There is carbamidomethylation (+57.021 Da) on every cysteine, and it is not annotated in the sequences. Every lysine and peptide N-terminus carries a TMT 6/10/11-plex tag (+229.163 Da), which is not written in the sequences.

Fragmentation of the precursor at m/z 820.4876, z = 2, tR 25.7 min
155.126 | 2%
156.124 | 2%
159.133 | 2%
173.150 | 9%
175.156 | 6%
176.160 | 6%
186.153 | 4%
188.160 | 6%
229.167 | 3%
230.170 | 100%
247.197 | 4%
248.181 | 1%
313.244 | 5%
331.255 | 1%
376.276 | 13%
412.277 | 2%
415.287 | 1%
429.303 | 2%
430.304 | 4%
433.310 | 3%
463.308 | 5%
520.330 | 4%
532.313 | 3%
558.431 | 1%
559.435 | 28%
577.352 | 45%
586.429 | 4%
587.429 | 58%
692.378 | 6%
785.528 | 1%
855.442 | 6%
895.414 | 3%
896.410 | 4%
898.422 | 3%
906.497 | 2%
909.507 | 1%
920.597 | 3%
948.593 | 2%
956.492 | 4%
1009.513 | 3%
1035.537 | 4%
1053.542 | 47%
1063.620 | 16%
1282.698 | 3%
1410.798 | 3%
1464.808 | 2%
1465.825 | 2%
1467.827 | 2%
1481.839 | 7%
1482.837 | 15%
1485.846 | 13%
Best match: KPTYDGGSK (very strong)
PTMs: only the fixed ones
Calculated monoisotopic mass: 1638.9550 Da
Error: +3.5 ppm
Explained intensity: 72%
Protein: Titin (Ttn, A2ASS6)
Residues: 24250-24258
Species: Mus musculus
Neutral mass: 1638.961 Da
Order not fixed by the main ion series: none
Assigned peaks: [(230.17, "tag ion"), (376.28, "y1"), (463.31, "y2"), (520.33, "y3"), (532.31, "b5++"), (559.44, "a1"), (577.35, "y4"), (587.43, "b1"), (692.38, "y5"), (785.53, "b3"), (855.44, "y6"), (920.60, "a4"), (948.59, "b4"), (956.49, "y7"), (1035.54, "y8-H2O"), (1053.54, "y8"), (1063.62, "b5")]

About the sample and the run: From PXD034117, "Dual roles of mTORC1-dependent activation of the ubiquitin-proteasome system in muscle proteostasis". Sample organism: Mus musculus. The sample: material: skeletal muscle. Proteins were subjected to digestion with trypsin. Data were collected on Q Exactive HF.